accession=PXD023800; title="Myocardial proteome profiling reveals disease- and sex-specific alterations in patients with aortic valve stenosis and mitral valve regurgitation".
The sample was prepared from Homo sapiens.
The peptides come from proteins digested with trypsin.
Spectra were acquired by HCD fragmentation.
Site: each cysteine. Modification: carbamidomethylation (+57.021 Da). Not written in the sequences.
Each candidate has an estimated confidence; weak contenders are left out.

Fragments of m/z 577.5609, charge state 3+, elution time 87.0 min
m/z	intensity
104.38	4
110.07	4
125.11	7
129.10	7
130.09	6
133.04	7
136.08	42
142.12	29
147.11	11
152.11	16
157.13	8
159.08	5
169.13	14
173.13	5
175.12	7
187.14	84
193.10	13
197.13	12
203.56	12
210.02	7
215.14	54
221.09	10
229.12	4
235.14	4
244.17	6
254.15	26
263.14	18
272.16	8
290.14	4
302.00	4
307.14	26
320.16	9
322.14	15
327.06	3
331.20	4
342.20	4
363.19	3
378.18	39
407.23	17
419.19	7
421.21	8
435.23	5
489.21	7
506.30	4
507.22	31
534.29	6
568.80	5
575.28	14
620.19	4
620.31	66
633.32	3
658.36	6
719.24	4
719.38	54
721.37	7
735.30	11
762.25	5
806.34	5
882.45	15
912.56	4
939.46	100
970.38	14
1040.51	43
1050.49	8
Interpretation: LDDECEYACGVEDR
Estimated probability: 0.90
Modified residues: only the fixed ones; Calculated monoisotopic mass: 1729.6560 Da; Precursor error: +2.8 ppm; Intensity explained: 11%; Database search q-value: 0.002; Organism: Homo sapiens; Order not fixed by the main ion series: L1-D2, D3-E6, G10-V11
Fragment assignments: 133.04 imm C(cam); 136.08 imm Y; 175.12 y_1; 229.12 b_2; 290.14 y_2; 419.19 y_3; 575.28 y_5; 735.30 y_6; 762.25 b_6; 806.34 y_7
Probably co-isolated: LTGYVLEACK (2+, m/z 577.30): 147.11 y_1; 215.14 b_2; 272.16 b_3; 307.14 y_2; 378.18 y_3; 507.22 y_4; 534.29 b_5; 620.31 y_5; 719.38 y_6; 939.46 y_8